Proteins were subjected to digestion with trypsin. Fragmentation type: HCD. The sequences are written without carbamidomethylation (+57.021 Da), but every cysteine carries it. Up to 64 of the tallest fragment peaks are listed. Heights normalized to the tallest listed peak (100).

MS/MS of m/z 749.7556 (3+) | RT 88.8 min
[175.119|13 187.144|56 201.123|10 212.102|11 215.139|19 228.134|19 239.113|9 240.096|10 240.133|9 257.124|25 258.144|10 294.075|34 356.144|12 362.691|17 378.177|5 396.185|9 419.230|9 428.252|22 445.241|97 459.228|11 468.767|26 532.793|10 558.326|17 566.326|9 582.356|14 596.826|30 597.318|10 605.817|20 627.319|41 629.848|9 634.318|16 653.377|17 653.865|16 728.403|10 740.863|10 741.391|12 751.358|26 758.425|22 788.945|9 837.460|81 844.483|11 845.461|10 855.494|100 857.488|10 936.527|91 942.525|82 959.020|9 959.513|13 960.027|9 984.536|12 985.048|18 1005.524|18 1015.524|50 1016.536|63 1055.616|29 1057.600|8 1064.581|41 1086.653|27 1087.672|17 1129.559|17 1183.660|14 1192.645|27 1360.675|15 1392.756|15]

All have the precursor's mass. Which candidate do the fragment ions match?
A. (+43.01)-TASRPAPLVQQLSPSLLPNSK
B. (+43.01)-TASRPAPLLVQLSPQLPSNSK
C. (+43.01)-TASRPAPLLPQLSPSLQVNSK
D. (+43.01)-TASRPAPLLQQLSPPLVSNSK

Answer: A ((+43.01)-TASRPAPLVQQLSPSLLPNSK).

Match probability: 99%
Explained peaks: 445.241 y4; 558.326 y5 +L; 855.494 y8 +PSL; 428.252 y8++; 942.525 y9 +S; 1055.616 y10 +L; 1183.660 y11 +Q; 459.228 b4; 627.319 b6 +PA; 362.691 b7++ +P; 837.460 b8 +L; 419.230 b8++; 936.527 b9 +V; 468.767 b9++; 1064.581 b10 +Q; 532.793 b10++; 1192.645 b11 +Q; 596.826 b11++; 653.377 b12++ +L; 1392.756 b13 +S; 845.461 b16++ +PSL; 201.123 int. LS; 212.102 int. PN; 228.134 int. VQ; 257.124 int. QQ; 566.326 int. PLVQQ